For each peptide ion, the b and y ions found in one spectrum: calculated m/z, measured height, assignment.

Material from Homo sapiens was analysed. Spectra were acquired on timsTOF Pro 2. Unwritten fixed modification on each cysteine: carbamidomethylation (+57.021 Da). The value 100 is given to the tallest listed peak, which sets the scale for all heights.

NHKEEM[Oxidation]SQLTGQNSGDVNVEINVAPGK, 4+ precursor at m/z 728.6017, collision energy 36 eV
204.134 33 y2
252.109 46 b2
301.187 24 y3
372.224 61 y4
393.166 35 b6^2
471.293 45 y5
500.711 51 b8^2
509.247 43 b4
520.790 56 y10^2
557.253 44 b9^2
585.336 33 y6
607.777 40 b10^2
636.288 25 b11^2
638.289 18 b5
698.420 71 y7
700.317 53 b12^2
757.339 44 b13^2
785.325 17 b6
800.855 53 b14^2
827.462 44 y8
829.365 28 b15^2
849.426 3 y17^2
872.357 34 b7
886.879 100 b16^2
926.531 36 y9
936.413 38 b17^2
993.435 31 b18^2
1000.415 39 b8
1040.573 46 y10
1042.969 24 b19^2
1107.490 33 b20^2
1113.499 17 b9
1139.642 23 y11
1214.547 54 b10
1311.690 24 y13
1399.627 10 b12

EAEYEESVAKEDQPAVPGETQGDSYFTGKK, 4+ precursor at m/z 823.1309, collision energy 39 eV
330.130 67 b3
616.301 26 y11^2
622.235 46 b5
633.280 37 b11^2
680.823 94 y12^2
690.794 81 b12^2
743.409 79 y6
751.278 12 b6
757.860 100 y14^2
803.349 79 b14^2
807.394 76 y15^2
830.441 73 y7
888.402 92 b16^2
891.439 63 y17^2
1002.489 37 y9
1008.416 12 b9
1130.548 66 y10
1136.511 36 b10
1480.693 59 y27^2

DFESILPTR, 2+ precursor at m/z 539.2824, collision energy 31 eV
263.103 72 b2
373.219 83 y3
392.145 66 b3
479.177 76 b4
486.303 59 y4
599.388 17 y5
686.420 82 y6
815.462 100 y7

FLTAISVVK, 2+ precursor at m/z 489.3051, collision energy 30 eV
345.250 36 y3
362.207 29 b3
432.282 51 y4
433.245 18 b4
545.366 19 y5
616.403 63 y6
717.451 100 y7
830.535 18 y8

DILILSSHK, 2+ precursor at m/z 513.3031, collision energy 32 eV
229.118 29 b2
284.172 25 y2
342.202 70 b3
371.204 22 y3
455.286 28 b4
458.236 56 y4
571.320 100 y5
684.404 90 y6
797.488 57 y7